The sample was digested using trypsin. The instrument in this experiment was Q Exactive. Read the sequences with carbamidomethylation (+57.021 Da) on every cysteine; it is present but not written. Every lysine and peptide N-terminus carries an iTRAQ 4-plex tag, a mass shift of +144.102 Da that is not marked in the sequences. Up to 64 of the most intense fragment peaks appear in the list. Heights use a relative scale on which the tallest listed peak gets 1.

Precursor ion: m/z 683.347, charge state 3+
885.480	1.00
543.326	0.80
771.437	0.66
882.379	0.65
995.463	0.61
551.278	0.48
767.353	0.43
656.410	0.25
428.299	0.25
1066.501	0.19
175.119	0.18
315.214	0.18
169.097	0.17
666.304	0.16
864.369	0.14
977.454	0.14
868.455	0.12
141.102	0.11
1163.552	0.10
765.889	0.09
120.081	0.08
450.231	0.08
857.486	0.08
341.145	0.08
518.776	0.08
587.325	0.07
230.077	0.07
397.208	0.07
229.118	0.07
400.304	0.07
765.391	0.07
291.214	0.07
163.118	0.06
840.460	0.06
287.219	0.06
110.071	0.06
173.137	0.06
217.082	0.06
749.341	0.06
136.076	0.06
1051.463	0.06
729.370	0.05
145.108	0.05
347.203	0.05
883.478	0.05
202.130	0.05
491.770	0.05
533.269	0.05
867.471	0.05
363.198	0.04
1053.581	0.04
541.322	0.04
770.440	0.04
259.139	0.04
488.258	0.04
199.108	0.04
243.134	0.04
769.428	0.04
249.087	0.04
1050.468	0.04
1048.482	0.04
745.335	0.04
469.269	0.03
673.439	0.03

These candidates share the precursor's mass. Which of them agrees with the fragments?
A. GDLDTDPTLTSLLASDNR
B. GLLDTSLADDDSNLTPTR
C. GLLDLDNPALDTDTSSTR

Chosen: C (GLLDLDNPALDTDTSSTR). Matched b and y fragment ions: 2 for A, 5 for B and 17 for C.

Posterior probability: 99%
Assignments:
141.102  internal PA-CO
145.108  tag ion
169.097  internal PA
175.119  y1
202.130  b1
217.082  internal DT
229.118  internal LD
230.077  internal DN
259.139  y2-NH3
287.219  a2
315.214  b2
363.198  y3
397.208  internal PALD
400.304  a3
428.299  b3
450.231  y4
533.269  y5-H2O
543.326  b4
551.278  y5
656.410  b5
666.304  y6
749.341  y7-H2O
767.353  y7
771.437  b6
857.486  a7
864.369  y8-H2O
867.471  b7-H2O
868.455  b7-NH3
882.379  y8
885.480  b7
977.454  y9-H2O
995.463  y9
1048.482  y10-H2O
1066.501  y10
1163.552  y11